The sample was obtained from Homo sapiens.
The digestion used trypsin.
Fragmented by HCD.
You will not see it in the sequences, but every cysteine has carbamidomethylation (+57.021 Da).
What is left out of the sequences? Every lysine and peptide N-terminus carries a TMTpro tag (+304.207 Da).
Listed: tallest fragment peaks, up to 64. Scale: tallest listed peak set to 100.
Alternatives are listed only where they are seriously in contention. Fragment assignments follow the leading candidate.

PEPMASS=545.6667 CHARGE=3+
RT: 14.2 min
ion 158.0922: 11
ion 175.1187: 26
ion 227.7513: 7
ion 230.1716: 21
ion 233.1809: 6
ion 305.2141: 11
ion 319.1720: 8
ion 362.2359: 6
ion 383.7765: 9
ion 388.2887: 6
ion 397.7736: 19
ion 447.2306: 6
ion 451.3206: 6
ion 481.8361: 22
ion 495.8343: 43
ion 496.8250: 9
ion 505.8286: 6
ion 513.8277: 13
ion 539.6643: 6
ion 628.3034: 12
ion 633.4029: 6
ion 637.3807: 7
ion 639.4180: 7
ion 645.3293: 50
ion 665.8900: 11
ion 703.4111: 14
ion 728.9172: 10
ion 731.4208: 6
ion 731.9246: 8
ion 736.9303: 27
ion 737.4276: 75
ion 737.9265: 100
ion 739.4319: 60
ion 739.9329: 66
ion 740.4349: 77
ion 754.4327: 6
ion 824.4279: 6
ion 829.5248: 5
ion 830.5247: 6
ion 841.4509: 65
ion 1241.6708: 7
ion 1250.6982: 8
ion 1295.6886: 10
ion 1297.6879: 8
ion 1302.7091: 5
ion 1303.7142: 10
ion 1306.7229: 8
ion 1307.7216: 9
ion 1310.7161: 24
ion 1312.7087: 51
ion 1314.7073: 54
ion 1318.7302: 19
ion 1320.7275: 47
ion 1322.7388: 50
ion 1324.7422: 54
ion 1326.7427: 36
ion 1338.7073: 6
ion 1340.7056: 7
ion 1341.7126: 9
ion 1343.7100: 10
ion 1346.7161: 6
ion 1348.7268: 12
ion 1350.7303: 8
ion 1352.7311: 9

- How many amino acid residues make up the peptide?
  Residues: 10.

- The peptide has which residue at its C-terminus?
  That is arginine (R).

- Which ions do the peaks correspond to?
  * 158.0922 = y1-NH3
* 175.1187 = y1
* 305.2141 = intact tag
* 319.1720 = y3
* 362.2359 = b1
* 397.7736 = b2²⁺
* 447.2306 = y4
* 495.8343 = b4²⁺
* 539.6643 = precursor-H2O³⁺
* 628.3034 = y6-NH3
* 637.3807 = y9²⁺
* 645.3293 = y6
* 824.4279 = y8-NH3
* 841.4509 = y8

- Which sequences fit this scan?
  1) GKPVPTQGSR (99%)